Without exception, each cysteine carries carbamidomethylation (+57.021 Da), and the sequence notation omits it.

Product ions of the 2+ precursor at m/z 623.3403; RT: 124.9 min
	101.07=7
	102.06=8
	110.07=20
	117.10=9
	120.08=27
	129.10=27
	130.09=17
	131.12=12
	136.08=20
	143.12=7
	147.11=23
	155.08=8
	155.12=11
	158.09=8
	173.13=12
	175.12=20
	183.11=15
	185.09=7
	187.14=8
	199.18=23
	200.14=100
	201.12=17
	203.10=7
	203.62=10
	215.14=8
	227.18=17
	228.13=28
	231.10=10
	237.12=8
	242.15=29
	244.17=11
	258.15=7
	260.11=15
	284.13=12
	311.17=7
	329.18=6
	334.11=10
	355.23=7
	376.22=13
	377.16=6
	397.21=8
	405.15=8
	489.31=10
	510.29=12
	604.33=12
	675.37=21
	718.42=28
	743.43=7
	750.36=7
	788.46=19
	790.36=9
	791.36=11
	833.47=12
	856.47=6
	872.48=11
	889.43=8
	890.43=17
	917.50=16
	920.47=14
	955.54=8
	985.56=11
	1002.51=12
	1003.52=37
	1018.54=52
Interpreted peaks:
  101.07 imm(Q)
  102.06 imm(E)
  129.10 y1-H2O
  130.09 y1-NH3
  147.11 y1
  200.14 a2
  228.13 b2
  258.15 y2-NH3
  311.17 b3-H2O
  329.18 b3
  376.22 y3
  489.31 y4
  604.33 y5
  675.37 y6
  788.46 y7
  917.50 y8
  1018.54 y9
Peptide: NITEIADLTQK - 99%
Modified residues: none
Theoretical neutral mass: 1244.6612 Da
Intensity explained: 38%
Bond coverage: 8 of 10
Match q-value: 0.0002
Precursor neutral mass: 1244.666 Da
Residues whose order the peaks leave open: N1-I2, T9-Q10

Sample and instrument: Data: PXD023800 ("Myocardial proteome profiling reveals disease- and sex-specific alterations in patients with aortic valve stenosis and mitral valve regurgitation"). The sample under study is from Homo sapiens. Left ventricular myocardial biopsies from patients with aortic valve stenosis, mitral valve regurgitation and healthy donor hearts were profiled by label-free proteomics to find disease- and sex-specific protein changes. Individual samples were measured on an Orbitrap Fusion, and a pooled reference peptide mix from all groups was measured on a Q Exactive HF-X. SDS lysis, bead homogenisation, SP3 clean-up, trypsin/LysC digestion, StageTips; pooled peptide reference; nanoLC C18 200-min gradient; Q Exactive HF-X Top20 DDA (reference) or Orbitrap Fusion (individual samples); label-free. Experimental condition: run type: pooled QC; method: Q Exactive HF-X, label-free data-dependent acquisition, unfractionated. The proteins had been digested by trypsin. The data were collected using HCD fragmentation.